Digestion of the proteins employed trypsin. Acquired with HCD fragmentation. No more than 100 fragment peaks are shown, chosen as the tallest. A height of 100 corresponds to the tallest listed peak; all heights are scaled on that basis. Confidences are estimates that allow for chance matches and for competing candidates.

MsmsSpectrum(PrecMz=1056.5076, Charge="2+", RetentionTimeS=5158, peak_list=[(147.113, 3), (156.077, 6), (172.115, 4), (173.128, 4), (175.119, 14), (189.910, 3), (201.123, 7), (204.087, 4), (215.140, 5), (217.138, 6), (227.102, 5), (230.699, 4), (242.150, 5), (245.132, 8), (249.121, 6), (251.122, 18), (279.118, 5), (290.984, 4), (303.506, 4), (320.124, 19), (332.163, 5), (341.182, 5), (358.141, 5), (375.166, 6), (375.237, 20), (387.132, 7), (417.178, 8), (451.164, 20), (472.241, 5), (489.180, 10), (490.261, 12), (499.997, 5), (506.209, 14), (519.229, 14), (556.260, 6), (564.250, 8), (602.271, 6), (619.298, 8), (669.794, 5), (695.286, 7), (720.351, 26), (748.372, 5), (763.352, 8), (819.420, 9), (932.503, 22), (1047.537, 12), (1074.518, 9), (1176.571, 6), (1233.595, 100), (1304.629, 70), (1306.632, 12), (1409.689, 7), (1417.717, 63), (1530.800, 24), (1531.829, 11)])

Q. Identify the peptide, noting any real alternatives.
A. MFGDMLLAGEDLVTEDSLR
Reliability: 0.99

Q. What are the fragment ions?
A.
- internal-VT-CO, 173.128
- y(1), 175.119
- internal-VT, 201.123
- internal-ML-CO, 217.138
- internal-LAG, 242.150
- internal-ML, 245.132
- a(2), 251.122
- b(2), 279.118
- internal-FGD, 320.124
- y(3), 375.237
- internal-GDML, 417.178
- b(4), 451.164
- y(4), 490.261
- y(5)-NH3, 602.271
- y(5), 619.298
- b(6), 695.286
- y(6), 720.351
- y(7), 819.420
- y(8), 932.503
- y(9), 1047.537
- y(10), 1176.571
- y(11), 1233.595
- y(12), 1304.629
- y(13), 1417.717
- y(14), 1530.800

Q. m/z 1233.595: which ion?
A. The ion y(11) gives the peak at m/z 1233.595; it corresponds to the last 11 residues (GEDLVTEDSLR), charge 1+.

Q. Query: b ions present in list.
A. b2, b4 and b6.